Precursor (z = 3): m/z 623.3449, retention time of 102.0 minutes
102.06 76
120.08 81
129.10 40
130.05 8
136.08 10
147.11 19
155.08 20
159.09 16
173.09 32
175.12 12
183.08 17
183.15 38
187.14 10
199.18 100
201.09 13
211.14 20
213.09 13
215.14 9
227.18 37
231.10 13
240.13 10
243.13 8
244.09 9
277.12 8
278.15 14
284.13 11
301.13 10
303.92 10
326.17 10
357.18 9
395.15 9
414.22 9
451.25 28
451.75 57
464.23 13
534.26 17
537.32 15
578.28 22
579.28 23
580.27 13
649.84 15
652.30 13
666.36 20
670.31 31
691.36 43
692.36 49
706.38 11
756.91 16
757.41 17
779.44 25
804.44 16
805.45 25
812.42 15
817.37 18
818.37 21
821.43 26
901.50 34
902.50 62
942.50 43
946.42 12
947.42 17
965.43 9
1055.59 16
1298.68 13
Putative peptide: LLETIDQLYLEYAKR
Conf.: 99%
Not ruled out: none
PTMs: none | Molecular formula: C86H138N20O26 | Mass error: +2.0 ppm | Share of listed intensity explained: 33% | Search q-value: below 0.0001 | Source protein: Alpha-actinin-1 (Actn1, Q7TPR4) | Position in protein: 503-517 | Neutral mass: 1867.013 Da | Residues the ladder does not order: D6-Q7, Y12-K14
Annotation:
ion	m/z
y1	175.12
y4	537.32
y5	666.36
y6	779.44
y7	942.50
y8	1055.59
y10	1298.68
y10^2	649.84
y11^2	706.38
y12^2	756.91
y13^2	821.43
b2	227.18
y13-H2O^2	812.42
a2	199.18
internal IDQ	357.18
immonium E	102.06
immonium Y	136.08
y12^2 iso1	757.41
Probably mixed in: EATEKEFEPLLNWMK [z=3] - y1 147.11, b2 201.09, y2 278.15, y3 464.23, y4 578.28, y5 691.36, y6 804.44, y7 901.50

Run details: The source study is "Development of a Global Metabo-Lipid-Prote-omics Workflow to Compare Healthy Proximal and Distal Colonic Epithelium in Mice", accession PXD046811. The sample under study is from Mus musculus. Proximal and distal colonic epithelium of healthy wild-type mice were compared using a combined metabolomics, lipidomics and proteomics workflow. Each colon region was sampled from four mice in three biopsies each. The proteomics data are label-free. Sample conditions: genotype: wild type; health: healthy. Digestion of the proteins employed trypsin. Tandem mass spectra were obtained on Q Exactive HF-X by means of HCD fragmentation.